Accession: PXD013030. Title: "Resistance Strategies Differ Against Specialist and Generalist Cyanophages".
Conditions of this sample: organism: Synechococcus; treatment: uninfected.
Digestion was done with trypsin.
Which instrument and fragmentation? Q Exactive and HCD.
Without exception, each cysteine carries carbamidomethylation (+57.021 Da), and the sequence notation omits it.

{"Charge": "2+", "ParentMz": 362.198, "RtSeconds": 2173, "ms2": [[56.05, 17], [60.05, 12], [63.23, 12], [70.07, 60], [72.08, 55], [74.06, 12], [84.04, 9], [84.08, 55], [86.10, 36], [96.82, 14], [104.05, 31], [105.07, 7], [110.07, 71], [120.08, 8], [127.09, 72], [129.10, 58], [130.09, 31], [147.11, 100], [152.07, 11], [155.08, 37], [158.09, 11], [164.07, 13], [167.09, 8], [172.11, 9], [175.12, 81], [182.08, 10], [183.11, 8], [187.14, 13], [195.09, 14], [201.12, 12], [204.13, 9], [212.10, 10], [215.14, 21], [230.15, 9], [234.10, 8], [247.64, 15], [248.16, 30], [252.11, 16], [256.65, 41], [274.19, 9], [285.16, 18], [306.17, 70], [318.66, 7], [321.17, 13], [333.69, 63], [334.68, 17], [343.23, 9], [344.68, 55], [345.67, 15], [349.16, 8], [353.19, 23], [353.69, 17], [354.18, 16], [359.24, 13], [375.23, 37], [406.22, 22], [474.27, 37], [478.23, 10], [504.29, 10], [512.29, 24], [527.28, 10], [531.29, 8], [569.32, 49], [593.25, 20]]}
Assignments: 175.12: y1 +R, 274.19: y2 +V, 375.23: y3 +T, 512.29: y4 +H, 256.65: y4 2+, 569.32: y5 +G, 285.16: y5 2+, 333.69: y6 2+ +P, 155.08: b2 +GP, 212.10: b3 +G, 349.16: b4 +H, 158.09: y1-NH3, 247.64: y4-H2O 2+, 127.09: a2, 321.17: a4, 353.19: parent-H2O 2+, 167.09: int. GH-CO, 183.11: int. TV-H2O, 195.09: int. GH, 201.12: int. TV, 70.07: imm. P, 72.08: imm. V, 74.06: imm. T, 110.07: imm. H
Peptide call: GPGHTVR (high, 99%)
PTMs: none
Chemical formula: C30H50N12O9
Calculated monoisotopic mass: 722.3824 Da
Cleavages seen: 6 of 6
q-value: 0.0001
Residues the ladder does not order: none